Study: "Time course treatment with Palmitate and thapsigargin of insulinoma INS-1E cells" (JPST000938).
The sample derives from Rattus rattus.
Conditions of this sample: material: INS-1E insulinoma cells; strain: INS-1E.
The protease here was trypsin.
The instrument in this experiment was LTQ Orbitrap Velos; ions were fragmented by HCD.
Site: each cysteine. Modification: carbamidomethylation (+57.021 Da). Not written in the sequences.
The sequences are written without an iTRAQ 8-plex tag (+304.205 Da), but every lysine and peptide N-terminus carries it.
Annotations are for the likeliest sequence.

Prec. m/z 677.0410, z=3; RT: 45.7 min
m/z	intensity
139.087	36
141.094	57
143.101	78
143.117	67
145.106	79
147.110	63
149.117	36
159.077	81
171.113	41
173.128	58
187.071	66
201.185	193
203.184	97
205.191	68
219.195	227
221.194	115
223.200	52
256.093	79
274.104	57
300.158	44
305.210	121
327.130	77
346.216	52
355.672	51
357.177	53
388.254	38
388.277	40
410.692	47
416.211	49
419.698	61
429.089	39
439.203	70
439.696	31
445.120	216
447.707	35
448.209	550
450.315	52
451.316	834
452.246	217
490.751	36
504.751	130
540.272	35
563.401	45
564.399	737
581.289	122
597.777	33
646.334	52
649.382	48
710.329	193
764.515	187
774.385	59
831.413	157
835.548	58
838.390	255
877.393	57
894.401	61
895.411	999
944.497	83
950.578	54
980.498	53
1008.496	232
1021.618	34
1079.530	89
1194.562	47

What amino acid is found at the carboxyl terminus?
Lysine [K].

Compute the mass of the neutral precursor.
The neutral mass is 2028.101 Da, from (m/z − 1.00728) × 3.

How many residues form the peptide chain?
13 residues.

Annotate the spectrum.
895.411: b5
451.316: y1
564.399: y2
838.390: b4
1008.496: b6
452.246: b1
710.329: b3
764.515: y4
831.413: b5-64
581.289: b2
305.210: whole tag
1079.530: b7
944.497: b6-64
159.077: int AS
256.093: int DAS-18
143.117: int GL-28
187.071: int AD
774.385: b4-64
835.548: y5
877.393: b5-18
274.104: int DAS
950.578: y6
357.177: int GLAD
980.498: a6
646.334: b3-64
1194.562: b8
300.158: int LAD
171.113: int GL
1021.618: y7

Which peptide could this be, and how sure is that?
M[Oxidation]EEQGLADASLLK
Assignment confidence: secure
Close rivals: none

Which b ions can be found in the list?
b1, b2, b3, b4, b5, b6, b7 and b8.